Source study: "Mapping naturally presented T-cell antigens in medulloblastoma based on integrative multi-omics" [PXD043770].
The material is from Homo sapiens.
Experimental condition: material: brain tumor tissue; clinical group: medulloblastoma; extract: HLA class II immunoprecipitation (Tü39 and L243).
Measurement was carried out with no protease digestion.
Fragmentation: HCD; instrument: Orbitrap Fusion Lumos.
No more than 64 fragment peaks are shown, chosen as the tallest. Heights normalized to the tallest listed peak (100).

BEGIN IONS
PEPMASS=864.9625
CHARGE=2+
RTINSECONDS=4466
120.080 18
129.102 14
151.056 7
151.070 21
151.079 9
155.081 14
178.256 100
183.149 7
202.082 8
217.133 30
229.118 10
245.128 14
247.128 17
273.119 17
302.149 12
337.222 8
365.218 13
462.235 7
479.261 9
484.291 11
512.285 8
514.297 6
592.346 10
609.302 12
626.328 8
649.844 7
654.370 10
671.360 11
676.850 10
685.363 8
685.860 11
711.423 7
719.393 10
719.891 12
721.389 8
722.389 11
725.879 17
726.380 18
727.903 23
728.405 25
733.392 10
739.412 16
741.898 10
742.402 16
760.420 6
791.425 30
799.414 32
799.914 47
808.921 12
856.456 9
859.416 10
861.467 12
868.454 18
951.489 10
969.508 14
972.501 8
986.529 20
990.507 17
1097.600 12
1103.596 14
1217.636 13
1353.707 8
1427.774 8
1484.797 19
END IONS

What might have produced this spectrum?
FPGPLNIETKSNALDI
Chance of being right: 99%

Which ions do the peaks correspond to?
247.128 y2
760.420 y7
861.467 y8
990.507 y9
1103.596 y10
1217.636 y11
1427.774 y13
1484.797 y14
791.425 y15 2+
245.128 b2
302.149 b3
512.285 b5
626.328 b6
739.412 b7
868.454 b8
969.508 b9
1097.600 b10
649.844 b12 2+
685.363 b13 2+
741.898 b14 2+
799.414 b15 2+
229.118 y2-H2O
742.402 y7-H2O
972.501 y9-H2O
609.302 b6-NH3
722.389 b7-NH3
951.489 b9-H2O
676.850 b13-NH3 2+
733.392 b14-NH3 2+
217.133 a2
484.291 a5
711.423 a7
856.456 prec-NH3 2+
155.081 int(PG)
202.082 int(SN)
273.119 int(SNA)
365.218 int(PGPL)
479.261 int(PGPLN)
592.346 int(PGPLNI)
120.080 immonium F
685.860 b13 2+ 13C
799.914 b15 2+ 13C

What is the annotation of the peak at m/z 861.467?
m/z: 861.467 | Ion: y8 | Description: the last 8 residues (TKSNALDI), charge 1+

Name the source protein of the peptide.
Complement C1s subcomponent (C1S, P09871), residues 255 to 270.

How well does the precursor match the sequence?
The m/z should be 864.9620 in theory, so the error is +0.6 ppm.

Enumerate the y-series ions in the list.
y2, y7, y8, y9, y10, y11, y13, y14 and y15.